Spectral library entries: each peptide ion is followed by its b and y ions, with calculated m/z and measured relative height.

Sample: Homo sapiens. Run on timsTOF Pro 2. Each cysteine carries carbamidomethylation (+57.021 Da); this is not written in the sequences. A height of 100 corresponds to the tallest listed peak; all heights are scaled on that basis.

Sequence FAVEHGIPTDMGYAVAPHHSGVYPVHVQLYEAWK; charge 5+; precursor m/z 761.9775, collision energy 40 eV
219.113	24	b2
333.192	12	y2
404.229	31	y3
518.777	30	y8^2
534.261	58	b10^2
584.283	60	b5
641.304	40	b6
685.367	100	y11^2
745.343	66	b14^2
754.388	64	b7
809.419	12	y6
888.459	15	y15^2
937.478	28	y7
1036.546	28	y8
1067.516	13	b10
1074.045	85	y18^2
1109.563	50	y19^2
1173.605	41	y9
1198.556	14	b11
1255.578	16	b12
1272.674	31	y10
1369.726	12	y11

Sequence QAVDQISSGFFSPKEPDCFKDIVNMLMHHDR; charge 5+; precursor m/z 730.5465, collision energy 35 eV
299.171	46	b3
404.698	31	y6^2
414.198	49	b4
427.205	62	y3
527.240	95	y8^2
542.257	41	b5
564.264	12	y4
695.304	83	y5
808.388	50	y6
908.426	12	y14^2
939.429	18	y7
965.940	32	y15^2
1014.466	100	y16^2
1053.472	14	y8
1070.986	79	b19^2
1078.987	88	y17^2
1143.035	89	y18^2
1152.540	51	y9
1191.561	26	y19^2
1265.624	12	y10
1380.651	12	y11

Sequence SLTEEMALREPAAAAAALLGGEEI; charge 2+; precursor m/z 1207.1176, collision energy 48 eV
431.214	63	b4
447.209	100	y4
617.314	19	y6
730.398	67	y7
762.334	24	b7
1160.562	76	b10
1253.674	19	y14
1328.651	19	b12
1382.716	48	y15
1399.689	48	b13

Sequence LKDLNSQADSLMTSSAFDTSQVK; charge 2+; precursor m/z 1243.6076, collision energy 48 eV
461.272	44	y4
470.297	40	b4
799.431	100	b7
1069.516	44	y10
1501.720	44	y14
1687.784	40	y16

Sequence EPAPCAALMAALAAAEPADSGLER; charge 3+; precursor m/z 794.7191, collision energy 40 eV
422.712	36	y8^2
474.267	49	y4
561.299	90	y5
676.326	100	y6
810.381	61	b8
844.416	42	y8
1012.459	39	b10
1115.533	19	y11
1186.570	17	y12

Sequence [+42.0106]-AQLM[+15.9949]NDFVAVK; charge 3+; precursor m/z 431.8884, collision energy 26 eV
246.181	29	y2
317.218	28	y3
355.198	27	b3
416.287	100	y4
590.805	23	y10^2
1048.477	13	b9

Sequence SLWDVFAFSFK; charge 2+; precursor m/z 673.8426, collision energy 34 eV
294.181	74	y2
381.213	87	y3
387.203	66	b3
502.230	52	b4
528.282	53	y4
599.319	55	y5
601.298	30	b5
746.387	46	y6
845.456	43	y7
960.483	63	y8
1146.562	100	y9

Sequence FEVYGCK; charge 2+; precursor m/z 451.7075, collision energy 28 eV
277.118	23	b2
307.143	48	y2
364.165	58	y3
527.228	100	y4
626.297	62	y5
755.339	31	y6

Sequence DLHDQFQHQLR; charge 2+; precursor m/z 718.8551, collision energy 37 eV
288.203	8	y2
366.177	100	b3
416.262	58	y3
481.204	10	b4
553.320	58	y4
609.263	36	b5
681.379	18	y5
756.331	18	b6
828.448	41	y6
956.506	31	y7
1071.533	54	y8
1208.592	50	y9
1262.591	8	b10